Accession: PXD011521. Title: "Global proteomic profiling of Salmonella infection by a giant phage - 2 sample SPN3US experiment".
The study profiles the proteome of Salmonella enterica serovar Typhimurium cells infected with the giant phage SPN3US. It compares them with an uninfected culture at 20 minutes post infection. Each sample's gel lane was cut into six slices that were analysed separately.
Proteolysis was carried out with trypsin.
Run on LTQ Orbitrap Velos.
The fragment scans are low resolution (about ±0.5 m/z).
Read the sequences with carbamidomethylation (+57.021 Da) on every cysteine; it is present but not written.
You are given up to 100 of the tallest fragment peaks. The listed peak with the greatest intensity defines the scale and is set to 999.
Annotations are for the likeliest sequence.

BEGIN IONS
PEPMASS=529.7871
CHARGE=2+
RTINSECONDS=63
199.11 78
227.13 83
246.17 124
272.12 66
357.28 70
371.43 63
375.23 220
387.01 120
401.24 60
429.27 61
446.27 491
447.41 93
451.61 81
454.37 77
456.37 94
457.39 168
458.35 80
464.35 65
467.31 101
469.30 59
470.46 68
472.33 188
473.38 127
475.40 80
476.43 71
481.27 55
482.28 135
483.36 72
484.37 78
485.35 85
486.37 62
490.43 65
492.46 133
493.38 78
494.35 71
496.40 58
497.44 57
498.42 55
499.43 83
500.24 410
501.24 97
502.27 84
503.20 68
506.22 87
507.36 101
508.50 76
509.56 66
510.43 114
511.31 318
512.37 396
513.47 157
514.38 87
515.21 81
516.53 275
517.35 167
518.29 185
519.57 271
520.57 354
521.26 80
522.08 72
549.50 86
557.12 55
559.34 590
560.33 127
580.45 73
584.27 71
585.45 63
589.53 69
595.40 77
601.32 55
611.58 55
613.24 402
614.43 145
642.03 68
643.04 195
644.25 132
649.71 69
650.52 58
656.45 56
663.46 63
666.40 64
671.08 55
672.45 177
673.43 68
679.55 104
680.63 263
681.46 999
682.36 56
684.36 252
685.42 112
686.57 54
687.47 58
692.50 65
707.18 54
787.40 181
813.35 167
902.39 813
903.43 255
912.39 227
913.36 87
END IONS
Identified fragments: 246.17 = y2; 272.12 = b3; 357.28 = y3-18; 375.23 = y3; 387.01 = b4; 429.27 = y4-17; 446.27 = y4; 447.41 = y4+i; 482.28 = b5-18; 500.24 = b5; 501.24 = b5+i; 520.57 = precursor-18^2; 559.34 = y5; 560.33 = y5+i; 595.40 = b6-18; 613.24 = b6; 614.43 = b6+i; 666.40 = b7-18; 672.45 = y6; 673.43 = y6+i; 684.36 = b7; 685.42 = b7+i; 787.40 = y7; 813.35 = b8; 902.39 = y8; 903.43 = y8+i; 912.39 = b9; 913.36 = b9+i
Top candidate: GVDDILAQ[Deamidated]VK
Reliability: 70%
Also possible: GVDDIIAQ[Deamidated]VK - 30%
Precursor neutral mass: 1057.560 Da